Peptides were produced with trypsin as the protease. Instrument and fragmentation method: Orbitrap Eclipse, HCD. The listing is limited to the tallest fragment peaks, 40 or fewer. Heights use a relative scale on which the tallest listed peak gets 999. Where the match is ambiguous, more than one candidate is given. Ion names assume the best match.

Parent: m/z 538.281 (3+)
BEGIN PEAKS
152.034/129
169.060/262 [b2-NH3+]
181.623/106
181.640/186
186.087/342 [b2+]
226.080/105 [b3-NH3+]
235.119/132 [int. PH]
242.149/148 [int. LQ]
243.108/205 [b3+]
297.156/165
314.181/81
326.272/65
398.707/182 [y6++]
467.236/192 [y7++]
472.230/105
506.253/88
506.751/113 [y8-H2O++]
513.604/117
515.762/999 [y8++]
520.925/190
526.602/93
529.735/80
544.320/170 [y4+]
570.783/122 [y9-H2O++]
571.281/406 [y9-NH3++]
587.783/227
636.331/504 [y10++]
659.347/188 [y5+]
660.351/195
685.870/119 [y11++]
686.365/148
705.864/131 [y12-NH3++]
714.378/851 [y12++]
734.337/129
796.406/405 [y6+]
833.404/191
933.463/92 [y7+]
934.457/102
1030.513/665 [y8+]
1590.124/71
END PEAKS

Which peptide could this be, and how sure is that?
GQGVLQPHHDLQQR
Confidence in the match: high, 99%

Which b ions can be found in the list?
b2 and b3.

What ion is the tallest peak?
The signal at m/z 515.762 is annotated y8++: the last 8 residues (PHHDLQQR), charge 2+.

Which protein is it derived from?
cAMP-dependent protein kinase type 2 (TPK2, P06245), residues 24 to 37.

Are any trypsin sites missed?
None.